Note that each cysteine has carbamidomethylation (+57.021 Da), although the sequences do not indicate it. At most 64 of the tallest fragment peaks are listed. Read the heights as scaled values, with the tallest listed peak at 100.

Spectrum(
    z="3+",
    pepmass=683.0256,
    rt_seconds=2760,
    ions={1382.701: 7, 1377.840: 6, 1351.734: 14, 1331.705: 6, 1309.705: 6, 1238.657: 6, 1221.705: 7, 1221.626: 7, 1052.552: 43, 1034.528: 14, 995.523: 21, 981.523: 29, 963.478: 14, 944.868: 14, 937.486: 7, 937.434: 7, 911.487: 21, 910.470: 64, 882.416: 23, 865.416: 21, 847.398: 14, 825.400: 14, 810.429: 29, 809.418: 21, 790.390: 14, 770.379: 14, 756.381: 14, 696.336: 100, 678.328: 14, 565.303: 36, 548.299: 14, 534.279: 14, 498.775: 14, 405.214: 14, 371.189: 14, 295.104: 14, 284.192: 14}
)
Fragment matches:
m/z 565.303: y5
m/z 696.336: y6
m/z 809.418: y7
m/z 405.214: y7++
m/z 910.470: y8
m/z 981.523: y9
m/z 1052.552: y10
m/z 1309.705: y13
m/z 284.192: b3
m/z 825.400: b8
m/z 995.523: b10
m/z 1238.657: b13
m/z 1351.734: b14
m/z 678.328: y6-H2O
m/z 1034.528: y10-H2O
m/z 756.381: y15-H2O++
Top hit: IGLFSYGSGLAATLMSMTVK, highly likely
Mods: none
Formula: C92H151N21O27S2
Monoisotopic mass: 2046.0530 Da
Precursor mass error: +1.0 ppm
Cleavages seen: 9 of 19
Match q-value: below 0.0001
Observed mass: 2046.055 Da
Order not fixed by the main ion series: I1-L3, F4-G7, G9-L10, S16-K20

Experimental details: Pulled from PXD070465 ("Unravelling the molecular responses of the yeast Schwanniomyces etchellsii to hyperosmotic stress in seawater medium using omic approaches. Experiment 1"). Sample conditions: organism: Schwanniomyces etchellsii; strain: CECT 11406; material: yeast cells. The digestion used trypsin. The mass spectrometer was TripleTOF 6600+.